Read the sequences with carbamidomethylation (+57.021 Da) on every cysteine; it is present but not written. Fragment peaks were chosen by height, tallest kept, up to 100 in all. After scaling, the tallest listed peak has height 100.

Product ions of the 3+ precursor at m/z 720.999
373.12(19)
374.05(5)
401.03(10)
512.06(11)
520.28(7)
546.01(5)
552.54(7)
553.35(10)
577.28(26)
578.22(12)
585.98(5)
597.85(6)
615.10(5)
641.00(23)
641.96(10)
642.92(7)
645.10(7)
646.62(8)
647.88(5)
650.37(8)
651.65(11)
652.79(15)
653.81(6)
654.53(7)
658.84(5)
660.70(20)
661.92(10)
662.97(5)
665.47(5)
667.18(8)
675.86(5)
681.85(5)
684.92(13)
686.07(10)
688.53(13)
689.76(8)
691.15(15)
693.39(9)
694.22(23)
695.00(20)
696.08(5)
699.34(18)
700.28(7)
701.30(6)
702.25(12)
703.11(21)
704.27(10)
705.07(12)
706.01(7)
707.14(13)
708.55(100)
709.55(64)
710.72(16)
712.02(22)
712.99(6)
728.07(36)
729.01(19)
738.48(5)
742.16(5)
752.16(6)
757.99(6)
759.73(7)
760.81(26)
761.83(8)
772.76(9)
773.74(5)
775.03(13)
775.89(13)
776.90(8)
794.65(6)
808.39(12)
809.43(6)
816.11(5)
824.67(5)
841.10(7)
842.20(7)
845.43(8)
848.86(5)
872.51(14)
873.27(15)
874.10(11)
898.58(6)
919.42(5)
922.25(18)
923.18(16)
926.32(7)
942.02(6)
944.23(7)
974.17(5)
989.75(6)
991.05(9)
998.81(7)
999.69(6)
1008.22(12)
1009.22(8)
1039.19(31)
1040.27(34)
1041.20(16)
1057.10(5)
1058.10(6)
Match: QAFDEAISELDTLSEDSYK
Assignment confidence: 99%
Mods: none; Explained intensity: 17%; Residues the ladder does not order: Q1-L13, D16-K19
Annotated peaks:
  512.06 y4+
  708.55 b13-H2O++
  728.07 y6+
  729.01 y6+ isotope
  760.81 b14++
  1008.22 b18++ or y18-H2O++

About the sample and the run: Proteolysis: trypsin. Precursor fragmentation: CID. Fragment tolerance: 0.5 m/z.